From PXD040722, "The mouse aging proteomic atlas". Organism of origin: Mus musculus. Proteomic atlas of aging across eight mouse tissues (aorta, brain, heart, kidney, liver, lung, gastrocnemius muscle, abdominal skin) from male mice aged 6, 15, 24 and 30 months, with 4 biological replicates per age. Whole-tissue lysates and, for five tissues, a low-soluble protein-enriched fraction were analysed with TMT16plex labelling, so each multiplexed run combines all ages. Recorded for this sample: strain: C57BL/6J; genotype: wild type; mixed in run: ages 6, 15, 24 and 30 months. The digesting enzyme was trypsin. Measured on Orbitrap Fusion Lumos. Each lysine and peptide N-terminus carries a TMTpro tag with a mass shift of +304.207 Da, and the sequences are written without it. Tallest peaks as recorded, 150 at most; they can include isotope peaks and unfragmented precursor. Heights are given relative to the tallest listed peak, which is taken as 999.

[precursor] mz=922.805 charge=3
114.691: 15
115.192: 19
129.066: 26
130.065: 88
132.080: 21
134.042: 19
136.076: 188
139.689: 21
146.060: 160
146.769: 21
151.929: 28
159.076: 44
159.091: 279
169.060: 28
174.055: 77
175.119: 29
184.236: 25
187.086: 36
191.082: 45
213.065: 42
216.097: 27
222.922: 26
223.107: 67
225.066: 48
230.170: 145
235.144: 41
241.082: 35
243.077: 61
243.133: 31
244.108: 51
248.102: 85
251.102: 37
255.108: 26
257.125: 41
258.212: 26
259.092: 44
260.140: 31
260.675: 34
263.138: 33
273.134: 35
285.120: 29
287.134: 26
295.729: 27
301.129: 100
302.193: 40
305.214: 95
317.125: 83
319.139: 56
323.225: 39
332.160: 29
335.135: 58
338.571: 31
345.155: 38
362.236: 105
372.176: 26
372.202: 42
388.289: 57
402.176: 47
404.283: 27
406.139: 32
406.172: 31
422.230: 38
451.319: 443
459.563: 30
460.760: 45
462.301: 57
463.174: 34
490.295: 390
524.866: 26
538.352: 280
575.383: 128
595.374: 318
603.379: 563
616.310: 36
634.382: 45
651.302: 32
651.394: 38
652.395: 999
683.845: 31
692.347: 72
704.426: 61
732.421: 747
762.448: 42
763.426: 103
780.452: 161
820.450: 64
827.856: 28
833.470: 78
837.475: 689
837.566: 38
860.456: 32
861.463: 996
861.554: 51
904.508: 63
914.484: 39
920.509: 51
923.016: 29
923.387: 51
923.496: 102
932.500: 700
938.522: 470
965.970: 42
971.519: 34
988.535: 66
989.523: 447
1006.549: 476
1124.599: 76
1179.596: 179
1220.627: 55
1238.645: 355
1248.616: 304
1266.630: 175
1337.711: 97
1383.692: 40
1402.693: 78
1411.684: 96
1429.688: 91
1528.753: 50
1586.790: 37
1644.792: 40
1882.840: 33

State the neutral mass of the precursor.
2765.393 Da, where the mass equals 3 times (m/z − 1.00728).

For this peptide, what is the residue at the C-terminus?
Lysine (K)

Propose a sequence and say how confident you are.
GQIEEAGW[Trp->Kynurenin]SYVGGWTGQGGSK (prob. 0.90)

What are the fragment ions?
- 652.395: y4
- 861.463: b5
- 732.421: b4
- 932.500: b6
- 837.475: y6
- 603.379: b3
- 938.522: y7
- 989.523: b7
- 451.319: y1
- 490.295: b2
- 1238.645: y10
- 595.374: y3
- 1248.616: b9-H2O
- 538.352: y2
- 159.091: immonium W
- 136.076: immonium Y
- 1179.596: b8
- 1266.630: b9
- 780.452: y5
- 575.383: a3
- 362.236: b1
- 763.426: y5-NH3
- 301.129: int GGW
- 1337.711: y11
- 1411.684: b10-H2O
- 305.214: intact tag
- 1429.688: b10
- 248.102: int GW[Trp->Kynurenin]
- 317.125: int GW[Trp->Kynurenin]S-H2O
- 833.470: a5
- 1124.599: y8
- 223.107: int SY-CO
- 820.450: y6-NH3
- 904.508: a6
- 704.426: a4
- 335.135: int GW[Trp->Kynurenin]S
- 462.301: a2
- 319.139: int AGW[Trp->Kynurenin]
- 1220.627: y10-H2O
- 920.509: y7-H2O
- 244.108: int GW
- 1528.753: b11
- 402.176: int GGWT
- 634.382: y4-H2O
- 460.760: y7-H2O++
- 159.076: int TG
- 259.092: int EE
- 762.448: y5-H2O
- 235.144: int YV-CO
- 914.484: b6-H2O
- 345.155: int GWT
- 251.102: int SY
- 241.082: int EE-H2O
- 260.675: y2-H2O++
- 971.519: b7-H2O
- 263.138: int YV
- 406.172: int AGW[Trp->Kynurenin]S
- 243.133: int IE
- 129.066: int AG
- 287.134: int TGQ
- 372.176: int IEE